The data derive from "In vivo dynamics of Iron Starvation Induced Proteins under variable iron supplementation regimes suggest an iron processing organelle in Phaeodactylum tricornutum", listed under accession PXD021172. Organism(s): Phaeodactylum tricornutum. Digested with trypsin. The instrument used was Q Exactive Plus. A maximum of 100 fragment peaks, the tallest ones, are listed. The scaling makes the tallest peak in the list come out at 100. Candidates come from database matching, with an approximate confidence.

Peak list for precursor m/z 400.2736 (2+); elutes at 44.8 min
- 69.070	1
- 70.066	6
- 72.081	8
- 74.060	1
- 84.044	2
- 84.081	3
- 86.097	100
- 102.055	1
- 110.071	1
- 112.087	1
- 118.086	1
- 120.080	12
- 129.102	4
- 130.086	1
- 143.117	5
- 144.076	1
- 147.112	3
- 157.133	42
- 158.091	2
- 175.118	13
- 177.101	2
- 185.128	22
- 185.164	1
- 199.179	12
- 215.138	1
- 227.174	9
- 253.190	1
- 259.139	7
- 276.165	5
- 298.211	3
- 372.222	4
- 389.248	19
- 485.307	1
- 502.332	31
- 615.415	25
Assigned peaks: 175.118 = y1 +R | 276.165 = y2 +T | 389.248 = y3 +L | 502.332 = y4 +L | 615.415 = y5 +I | 185.128 = b2 +AL | 298.211 = b3 +I | 158.091 = y1-NH3 | 259.139 = y2-NH3 | 372.222 = y3-NH3 | 485.307 = y4-NH3 | 157.133 = a2 | 199.179 = int LI-CO | 215.138 = int LT | 227.174 = int LI | 74.060 = T immonium | 86.097 = L/I immonium | 112.087 = R-NH3 immonium
Assignment: ALILLTR
Estimated confidence: 0.99
Chemical formula: C37H70N10O9 | Matched intensity: 85% | Bonds covered: 5 of 6 | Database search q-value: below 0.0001 | From protein: UDENN domain-containing protein (PHATRDRAFT_42592, B7FNV0) | Taxon: Phaeodactylum tricornutum | Observed mass: 798.533 Da